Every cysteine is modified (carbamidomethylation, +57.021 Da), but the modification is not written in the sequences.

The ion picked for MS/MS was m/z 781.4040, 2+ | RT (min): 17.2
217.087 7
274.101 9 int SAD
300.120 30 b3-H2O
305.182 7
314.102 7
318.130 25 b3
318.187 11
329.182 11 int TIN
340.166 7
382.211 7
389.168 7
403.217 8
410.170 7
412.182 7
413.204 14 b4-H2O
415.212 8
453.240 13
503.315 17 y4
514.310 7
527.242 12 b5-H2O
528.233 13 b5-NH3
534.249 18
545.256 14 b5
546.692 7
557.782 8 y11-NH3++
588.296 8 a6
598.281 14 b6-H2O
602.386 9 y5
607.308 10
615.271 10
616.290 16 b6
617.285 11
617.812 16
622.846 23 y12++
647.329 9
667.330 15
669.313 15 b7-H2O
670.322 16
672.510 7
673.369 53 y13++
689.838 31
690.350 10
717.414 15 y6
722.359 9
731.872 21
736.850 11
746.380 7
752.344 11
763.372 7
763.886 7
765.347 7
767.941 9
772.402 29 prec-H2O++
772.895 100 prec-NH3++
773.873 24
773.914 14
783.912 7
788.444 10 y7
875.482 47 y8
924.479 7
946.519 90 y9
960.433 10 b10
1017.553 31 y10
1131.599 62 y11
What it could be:
#1 SETINAASADVEVKK (99%)
PTMs: none
Molecular formula: C65H112N18O26
Error: -3.9 ppm
Bond coverage: 10 of 14
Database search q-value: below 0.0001
Observed mass: 1560.793 Da
Order taken from the database: S1-E2, E12-K15

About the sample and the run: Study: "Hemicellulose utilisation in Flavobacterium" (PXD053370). Sampled organism(s): Flavobacterium sp. F52. Conditions of this sample: strain: DSM2064 (UW101); material: whole cells; medium: minimal A medium with xyloglucan. Proteolysis was carried out with trypsin. The instrument in this experiment was Orbitrap Fusion.